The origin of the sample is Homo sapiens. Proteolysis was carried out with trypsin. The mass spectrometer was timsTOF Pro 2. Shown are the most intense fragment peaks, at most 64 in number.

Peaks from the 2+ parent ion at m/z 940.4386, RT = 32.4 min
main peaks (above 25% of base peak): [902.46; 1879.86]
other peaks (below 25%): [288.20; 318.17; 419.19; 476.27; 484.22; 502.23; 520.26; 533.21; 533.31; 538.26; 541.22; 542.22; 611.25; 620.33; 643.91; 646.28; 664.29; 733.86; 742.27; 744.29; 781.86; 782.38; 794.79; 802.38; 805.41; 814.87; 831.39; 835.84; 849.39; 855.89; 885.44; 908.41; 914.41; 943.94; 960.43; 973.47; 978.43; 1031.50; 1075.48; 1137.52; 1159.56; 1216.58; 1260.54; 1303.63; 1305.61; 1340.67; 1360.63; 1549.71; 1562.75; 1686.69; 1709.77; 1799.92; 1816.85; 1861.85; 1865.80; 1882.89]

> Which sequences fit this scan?
GIM(ox)TTGSGQEPGQSGTSLR
Est. probability: 99%

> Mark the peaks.
- y2, 288.20
- y4, 476.27
- y5, 533.31
- y6, 620.33
- y8, 805.41
- y9, 902.46
- y10, 1031.50
- y11, 1159.56
- y12, 1216.58
- y13, 1303.63
- y14, 1360.63
- y16, 1562.75
- y16 2+, 781.86
- y17, 1709.77
- b4, 419.19
- b7, 664.29
- b9, 849.39
- b10, 978.43
- b11, 1075.48
- b13, 1260.54
- y9-NH3, 885.44
- b5-H2O, 502.23
- b7-H2O, 646.28
- b10-CH4SO, 914.41
- p, 1879.86

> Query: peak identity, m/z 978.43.
Peak at m/z 978.43, assigned b10: the first 10 residues (GIMTTGSGQE), charge 1+.

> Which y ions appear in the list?
y2, y4, y5, y6, y8, y9, y10, y11, y12, y13, y14, y16 and y17.